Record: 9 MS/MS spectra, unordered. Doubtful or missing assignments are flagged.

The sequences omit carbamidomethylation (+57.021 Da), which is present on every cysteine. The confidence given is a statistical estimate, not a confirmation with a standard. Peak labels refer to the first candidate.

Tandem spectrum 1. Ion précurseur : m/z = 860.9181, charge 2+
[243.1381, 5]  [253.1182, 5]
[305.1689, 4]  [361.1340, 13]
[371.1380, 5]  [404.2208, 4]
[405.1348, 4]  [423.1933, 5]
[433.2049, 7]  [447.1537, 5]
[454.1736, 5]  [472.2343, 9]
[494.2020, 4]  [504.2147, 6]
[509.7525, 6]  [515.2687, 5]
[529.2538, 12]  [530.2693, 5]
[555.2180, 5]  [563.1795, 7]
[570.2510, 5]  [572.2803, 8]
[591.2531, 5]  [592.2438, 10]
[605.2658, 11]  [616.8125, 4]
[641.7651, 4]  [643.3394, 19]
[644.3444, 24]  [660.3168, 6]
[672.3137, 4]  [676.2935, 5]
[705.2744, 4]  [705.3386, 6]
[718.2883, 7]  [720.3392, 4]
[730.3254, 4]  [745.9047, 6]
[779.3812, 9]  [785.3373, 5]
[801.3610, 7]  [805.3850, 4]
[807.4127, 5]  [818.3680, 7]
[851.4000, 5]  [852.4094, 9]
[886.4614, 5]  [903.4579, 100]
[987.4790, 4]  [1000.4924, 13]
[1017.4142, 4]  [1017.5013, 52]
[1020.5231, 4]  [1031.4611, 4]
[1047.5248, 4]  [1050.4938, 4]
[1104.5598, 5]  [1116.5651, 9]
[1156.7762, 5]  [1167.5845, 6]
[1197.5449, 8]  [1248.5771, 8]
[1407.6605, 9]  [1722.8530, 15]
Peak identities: 433.20: y3 +EER | 643.34: y5 +PI | 903.46: y7 +PY | 1017.50: y8 +N | 1116.57: y9 +V | 605.27: b6 | 818.37: b8 +VN | 529.25: y4-NH3 | 1000.49: y8-NH3 | 852.41: parent-NH3++ | 361.13: internal SSGE
Candidate: LSSGEMVNPYPIEER
Confidence: 90%
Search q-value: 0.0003; Protein's organism: Mus musculus; Precursor neutral mass: 1719.822 Da; Residues whose order the peaks leave open: L1-M6, P9-Y10, P11-I12, E13-R15

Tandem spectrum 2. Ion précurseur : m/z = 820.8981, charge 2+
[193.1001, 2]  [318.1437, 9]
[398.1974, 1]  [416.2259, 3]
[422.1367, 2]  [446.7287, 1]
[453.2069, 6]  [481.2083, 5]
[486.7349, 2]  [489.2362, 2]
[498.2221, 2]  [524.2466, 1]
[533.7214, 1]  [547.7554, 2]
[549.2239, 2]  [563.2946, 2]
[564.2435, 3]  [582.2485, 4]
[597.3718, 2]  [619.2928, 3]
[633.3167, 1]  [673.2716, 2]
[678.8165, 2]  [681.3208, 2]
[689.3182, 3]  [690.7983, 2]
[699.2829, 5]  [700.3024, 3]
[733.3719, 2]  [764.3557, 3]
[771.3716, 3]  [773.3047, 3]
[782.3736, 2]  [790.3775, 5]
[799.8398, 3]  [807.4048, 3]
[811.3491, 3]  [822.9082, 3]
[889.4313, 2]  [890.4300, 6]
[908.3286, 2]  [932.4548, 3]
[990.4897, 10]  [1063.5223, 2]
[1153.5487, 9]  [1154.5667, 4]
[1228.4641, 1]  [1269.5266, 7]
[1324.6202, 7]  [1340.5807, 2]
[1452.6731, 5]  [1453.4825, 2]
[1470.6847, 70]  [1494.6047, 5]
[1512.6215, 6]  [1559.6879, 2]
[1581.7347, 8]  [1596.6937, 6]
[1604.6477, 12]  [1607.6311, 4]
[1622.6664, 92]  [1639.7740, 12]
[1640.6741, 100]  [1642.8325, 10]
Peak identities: 489.24: y4 | 689.32: y6 +AE | 790.38: y7 +T | 889.43: y8 +V | 990.49: y9 +T | 1153.55: y10 +Y | 1470.68: y13 +PGY | 771.37: y14++ +A | 486.73: y9-H2O++ | 678.82: y12-NH3++ | 1452.67: y13-H2O | 318.14: internal PGY | 481.21: internal PGYY | 681.32: internal PGYYTV
Candidate: VAPGYYTVTAEQDAR
Confidence: 99%
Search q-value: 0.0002; Protein's organism: Mus musculus; Precursor neutral mass: 1639.782 Da; Residues whose order the peaks leave open: P3-Y5, A10-E11, Q12-R15

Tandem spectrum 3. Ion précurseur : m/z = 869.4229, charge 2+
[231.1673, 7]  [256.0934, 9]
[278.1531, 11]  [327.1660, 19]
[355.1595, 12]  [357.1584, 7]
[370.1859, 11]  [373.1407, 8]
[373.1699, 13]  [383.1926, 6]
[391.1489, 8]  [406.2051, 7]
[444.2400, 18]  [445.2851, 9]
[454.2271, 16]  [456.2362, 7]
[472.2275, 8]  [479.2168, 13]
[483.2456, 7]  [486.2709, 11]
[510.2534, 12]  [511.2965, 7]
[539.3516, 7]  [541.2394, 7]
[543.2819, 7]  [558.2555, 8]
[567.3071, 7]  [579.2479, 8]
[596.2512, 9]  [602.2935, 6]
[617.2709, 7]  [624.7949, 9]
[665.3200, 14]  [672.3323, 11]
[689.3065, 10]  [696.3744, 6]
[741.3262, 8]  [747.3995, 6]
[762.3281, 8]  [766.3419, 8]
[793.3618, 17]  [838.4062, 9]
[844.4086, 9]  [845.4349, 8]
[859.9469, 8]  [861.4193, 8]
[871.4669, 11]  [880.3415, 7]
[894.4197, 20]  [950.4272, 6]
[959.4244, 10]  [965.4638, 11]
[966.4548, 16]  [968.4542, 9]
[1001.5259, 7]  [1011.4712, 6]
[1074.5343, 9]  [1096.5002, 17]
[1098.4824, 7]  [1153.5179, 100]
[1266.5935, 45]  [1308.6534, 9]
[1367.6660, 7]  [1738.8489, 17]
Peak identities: 278.15: y2 +MK | 406.21: y3 +Q | 665.32: y5 +CV | 793.36: y6 +Q | 894.42: y7 +T | 965.46: y8 +A | 1096.50: y9 +M | 1153.52: y10 +G | 1266.59: y11 +L | 373.17: b4 | 844.41: b9 | 624.79: y11-H2O++ | 355.16: b4-H2O | 454.23: b5-H2O | 567.31: b6-H2O
Candidate: VGDTVLGMATQCVQMK
Confidence: 99%
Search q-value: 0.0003; Protein's organism: Mus musculus; Precursor neutral mass: 1736.831 Da; Residues whose order the peaks leave open: V1-T4, C12-V13, M15-K16

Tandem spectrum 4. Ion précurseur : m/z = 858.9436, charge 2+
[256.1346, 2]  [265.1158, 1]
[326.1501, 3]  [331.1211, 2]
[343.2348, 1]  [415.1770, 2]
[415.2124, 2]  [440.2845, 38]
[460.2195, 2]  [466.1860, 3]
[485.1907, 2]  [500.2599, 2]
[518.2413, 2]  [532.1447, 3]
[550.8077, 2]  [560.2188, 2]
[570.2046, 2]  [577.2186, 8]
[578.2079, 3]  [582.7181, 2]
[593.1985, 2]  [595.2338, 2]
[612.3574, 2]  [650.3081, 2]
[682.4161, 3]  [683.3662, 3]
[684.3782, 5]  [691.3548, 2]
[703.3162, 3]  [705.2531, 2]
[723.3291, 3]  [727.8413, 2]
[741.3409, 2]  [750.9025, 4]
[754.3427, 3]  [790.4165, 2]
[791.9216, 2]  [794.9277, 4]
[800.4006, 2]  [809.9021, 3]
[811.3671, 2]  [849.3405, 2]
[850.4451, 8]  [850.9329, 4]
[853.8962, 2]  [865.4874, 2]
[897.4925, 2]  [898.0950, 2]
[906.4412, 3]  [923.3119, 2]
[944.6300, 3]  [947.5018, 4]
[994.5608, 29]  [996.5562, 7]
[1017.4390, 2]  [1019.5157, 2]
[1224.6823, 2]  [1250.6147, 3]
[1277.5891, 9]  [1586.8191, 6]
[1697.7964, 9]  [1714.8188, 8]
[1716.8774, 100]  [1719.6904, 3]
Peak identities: 343.23: y3 +PVK | 440.28: y4 +P | 682.42: y6 +LE | 897.49: y9 +GGT | 994.56: y10 +P | 612.36: y12++ +TK | 750.90: y14++ +NY | 331.12: b3 +ESN | 595.23: b5 +YT | 723.33: b6 +K | 518.24: b10++ | 1277.59: b12 +LE | 577.22: b5-H2O | 578.21: b5-NH3 | 727.84: b14-NH3++ | 850.45: parent-NH3++ | 1716.88: parent
Candidate: ESNYTKPGGTLEPPVK
Confidence: 99%
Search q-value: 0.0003; Protein's organism: Mus musculus; Precursor neutral mass: 1715.873 Da; Residues whose order the peaks leave open: E1-S2, G8-T10, L11-E12, P14-K16

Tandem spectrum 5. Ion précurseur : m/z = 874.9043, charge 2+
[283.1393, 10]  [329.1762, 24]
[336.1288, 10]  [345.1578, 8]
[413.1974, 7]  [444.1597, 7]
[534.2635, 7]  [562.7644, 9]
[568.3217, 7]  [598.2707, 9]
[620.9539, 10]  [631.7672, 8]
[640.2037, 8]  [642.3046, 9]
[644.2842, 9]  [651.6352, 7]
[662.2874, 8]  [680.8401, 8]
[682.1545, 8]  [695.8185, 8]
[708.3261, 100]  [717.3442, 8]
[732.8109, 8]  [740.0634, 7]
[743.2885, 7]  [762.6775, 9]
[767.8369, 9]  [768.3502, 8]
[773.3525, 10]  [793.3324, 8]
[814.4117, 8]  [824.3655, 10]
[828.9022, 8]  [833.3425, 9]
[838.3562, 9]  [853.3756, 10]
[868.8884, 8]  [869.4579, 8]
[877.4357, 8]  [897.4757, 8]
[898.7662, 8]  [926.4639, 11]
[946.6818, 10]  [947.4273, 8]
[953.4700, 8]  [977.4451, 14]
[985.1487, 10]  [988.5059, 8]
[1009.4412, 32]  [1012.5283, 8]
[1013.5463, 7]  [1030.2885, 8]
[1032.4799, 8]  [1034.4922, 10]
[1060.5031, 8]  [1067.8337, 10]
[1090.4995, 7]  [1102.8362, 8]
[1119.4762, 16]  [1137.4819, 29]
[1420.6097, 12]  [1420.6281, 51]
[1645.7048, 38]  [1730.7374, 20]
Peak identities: 708.33: y6 | 1009.44: y8 +WD | 1137.48: y9 +Q | 662.29: y10++ +W | 1420.63: y11 +P | 767.84: y12++ +N | 824.37: y13++ +I | 329.18: b3 +TIN | 926.46: b7 | 1119.48: y9-H2O | 598.27: internal PWQW
Candidate: TINPWQWDPEYSGR
Confidence: 99%
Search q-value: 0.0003; Protein's organism: Mus musculus; Precursor neutral mass: 1747.794 Da; Residues whose order the peaks leave open: P9-R14

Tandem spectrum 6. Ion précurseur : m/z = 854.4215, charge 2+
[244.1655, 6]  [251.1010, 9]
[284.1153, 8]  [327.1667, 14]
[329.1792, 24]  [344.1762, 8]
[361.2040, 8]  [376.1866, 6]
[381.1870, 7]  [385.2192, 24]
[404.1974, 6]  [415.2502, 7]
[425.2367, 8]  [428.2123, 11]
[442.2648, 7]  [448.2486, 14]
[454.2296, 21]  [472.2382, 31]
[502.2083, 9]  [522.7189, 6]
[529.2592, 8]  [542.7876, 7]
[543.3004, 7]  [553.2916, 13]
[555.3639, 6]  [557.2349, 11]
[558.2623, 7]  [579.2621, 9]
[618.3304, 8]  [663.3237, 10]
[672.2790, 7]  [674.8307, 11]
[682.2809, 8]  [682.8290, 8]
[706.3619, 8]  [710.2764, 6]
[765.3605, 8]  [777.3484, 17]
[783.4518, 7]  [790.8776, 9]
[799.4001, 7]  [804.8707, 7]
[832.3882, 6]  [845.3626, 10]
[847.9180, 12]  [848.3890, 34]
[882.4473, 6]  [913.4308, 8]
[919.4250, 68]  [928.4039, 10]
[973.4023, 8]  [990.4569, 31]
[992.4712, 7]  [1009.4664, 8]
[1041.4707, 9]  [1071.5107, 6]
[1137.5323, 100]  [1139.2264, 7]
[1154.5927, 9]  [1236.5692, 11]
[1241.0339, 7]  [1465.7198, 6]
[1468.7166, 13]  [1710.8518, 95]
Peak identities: 385.22: y3 +HTK | 777.35: y6 +DYN | 848.39: y7 +A | 919.43: y8 +A | 990.46: y9 +A | 1137.53: y10 +F | 682.83: y12++ +QV | 1465.72: y13 +T | 344.18: b3 +EIT | 472.24: b4 +Q | 454.23: b4-H2O | 553.29: b5-H2O | 329.18: internal TQV | 442.26: internal ITQV
Candidate: EITQVFAAADYNHTK
Confidence: 99%
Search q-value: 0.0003; Protein's organism: Mus musculus; Precursor neutral mass: 1706.828 Da; Residues whose order the peaks leave open: E1-I2, D10-N12, H13-K15

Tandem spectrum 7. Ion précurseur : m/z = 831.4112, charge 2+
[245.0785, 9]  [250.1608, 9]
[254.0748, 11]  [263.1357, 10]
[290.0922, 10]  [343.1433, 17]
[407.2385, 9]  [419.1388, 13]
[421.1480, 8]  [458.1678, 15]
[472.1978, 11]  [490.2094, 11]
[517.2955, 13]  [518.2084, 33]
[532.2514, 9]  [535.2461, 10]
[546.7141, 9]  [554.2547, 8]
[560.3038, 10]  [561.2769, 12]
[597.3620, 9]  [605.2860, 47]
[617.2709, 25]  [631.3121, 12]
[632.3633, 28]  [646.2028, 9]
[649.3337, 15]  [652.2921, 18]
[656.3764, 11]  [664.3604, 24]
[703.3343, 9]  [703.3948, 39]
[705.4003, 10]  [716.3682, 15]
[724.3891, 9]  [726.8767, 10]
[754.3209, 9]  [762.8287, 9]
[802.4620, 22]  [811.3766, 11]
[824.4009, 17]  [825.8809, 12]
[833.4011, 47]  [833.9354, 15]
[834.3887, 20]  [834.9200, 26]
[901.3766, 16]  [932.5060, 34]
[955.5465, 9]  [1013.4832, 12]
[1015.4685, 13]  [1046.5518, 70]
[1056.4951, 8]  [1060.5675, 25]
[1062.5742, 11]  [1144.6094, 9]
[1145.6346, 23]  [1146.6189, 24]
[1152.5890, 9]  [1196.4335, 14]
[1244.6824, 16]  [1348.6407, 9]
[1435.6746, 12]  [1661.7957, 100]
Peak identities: 632.36: y6 | 703.39: y7 +A | 802.46: y8 +V | 1144.61: y11 +VNE | 290.09: b3 +SSD | 419.14: b4 +E | 518.21: b5 +V | 617.27: b6 +V | 490.21: a5
Candidate: SSDEVVNEVAGDILSK
Confidence: 90%
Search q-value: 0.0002; Precursor neutral mass: 1660.808 Da; Residues whose order the peaks leave open: S1-D3, N7-E8, G11-K16

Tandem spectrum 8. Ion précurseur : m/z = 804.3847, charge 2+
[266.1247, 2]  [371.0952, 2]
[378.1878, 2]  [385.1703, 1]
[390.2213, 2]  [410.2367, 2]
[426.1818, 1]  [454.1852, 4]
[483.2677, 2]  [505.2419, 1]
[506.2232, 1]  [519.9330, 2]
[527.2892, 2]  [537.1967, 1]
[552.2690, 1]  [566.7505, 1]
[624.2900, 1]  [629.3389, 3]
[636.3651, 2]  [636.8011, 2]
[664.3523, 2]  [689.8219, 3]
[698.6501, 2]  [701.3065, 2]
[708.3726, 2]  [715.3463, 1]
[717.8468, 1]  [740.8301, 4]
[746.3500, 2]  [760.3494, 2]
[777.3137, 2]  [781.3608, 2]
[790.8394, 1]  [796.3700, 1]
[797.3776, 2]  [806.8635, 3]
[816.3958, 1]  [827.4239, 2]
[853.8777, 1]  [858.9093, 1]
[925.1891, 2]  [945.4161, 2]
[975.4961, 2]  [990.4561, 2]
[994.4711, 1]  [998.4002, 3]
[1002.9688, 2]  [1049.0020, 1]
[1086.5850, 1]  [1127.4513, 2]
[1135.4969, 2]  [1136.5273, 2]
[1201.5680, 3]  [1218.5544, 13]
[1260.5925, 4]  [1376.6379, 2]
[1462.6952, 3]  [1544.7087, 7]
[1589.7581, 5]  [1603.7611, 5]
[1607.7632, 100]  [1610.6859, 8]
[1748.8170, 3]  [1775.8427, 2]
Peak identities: 390.22: y3 +WGK | 505.24: y4 +D | 781.36: y6 +FE | 527.29: b4 | 664.35: b5 +H | 827.42: b6 +Y | 552.27: b8++ +FE | 1218.55: b9 +D | 1607.76: parent
Candidate: RIEQHYFEDWGK
Confidence: 90%
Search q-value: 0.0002; Protein's organism: Mus musculus; Precursor neutral mass: 1606.755 Da; Residues whose order the peaks leave open: R1-Q4, F7-E8, W10-K12

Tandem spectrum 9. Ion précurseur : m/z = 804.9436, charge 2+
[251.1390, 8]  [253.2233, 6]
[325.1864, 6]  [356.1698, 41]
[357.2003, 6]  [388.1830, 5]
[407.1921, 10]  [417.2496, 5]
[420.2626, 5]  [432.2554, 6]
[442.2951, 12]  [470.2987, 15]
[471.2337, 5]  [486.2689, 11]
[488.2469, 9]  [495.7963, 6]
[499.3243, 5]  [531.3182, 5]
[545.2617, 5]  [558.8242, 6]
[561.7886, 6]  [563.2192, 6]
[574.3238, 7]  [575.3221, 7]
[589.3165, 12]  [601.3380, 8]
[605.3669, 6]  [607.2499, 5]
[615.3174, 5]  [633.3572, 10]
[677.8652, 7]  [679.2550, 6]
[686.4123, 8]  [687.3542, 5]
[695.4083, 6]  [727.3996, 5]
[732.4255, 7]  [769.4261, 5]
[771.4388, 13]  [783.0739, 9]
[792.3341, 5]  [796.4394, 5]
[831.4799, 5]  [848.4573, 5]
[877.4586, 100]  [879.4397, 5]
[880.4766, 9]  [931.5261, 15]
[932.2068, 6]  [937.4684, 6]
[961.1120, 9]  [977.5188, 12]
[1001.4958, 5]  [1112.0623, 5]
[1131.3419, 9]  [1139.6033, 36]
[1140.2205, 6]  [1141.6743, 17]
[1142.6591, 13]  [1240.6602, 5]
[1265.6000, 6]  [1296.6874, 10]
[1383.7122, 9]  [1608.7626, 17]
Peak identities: 877.46: y7 | 1139.60: y9 +YV | 470.30: b5 | 633.36: b6 +Y | 732.43: b7 +V | 561.79: y9-NH3++ | 605.37: a6 | 796.44: parent-NH3++ | 325.19: internal VPQ | 407.19: internal SGVY | 486.27: internal PQIF | 488.25: internal YVPQ
Candidate: LLSGVYVPQIFMNK
Confidence: 60%
Precursor neutral mass: 1607.873 Da

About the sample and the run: Derived from Mus musculus. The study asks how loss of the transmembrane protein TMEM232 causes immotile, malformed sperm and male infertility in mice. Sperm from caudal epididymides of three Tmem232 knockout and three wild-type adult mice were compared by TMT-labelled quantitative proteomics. Proteolysis: trypsin. The mass spectrometer used for acquisition was timsTOF Pro. Peaks come from MaxQuant's processed lists, in which most multiply charged fragments are given as 1+.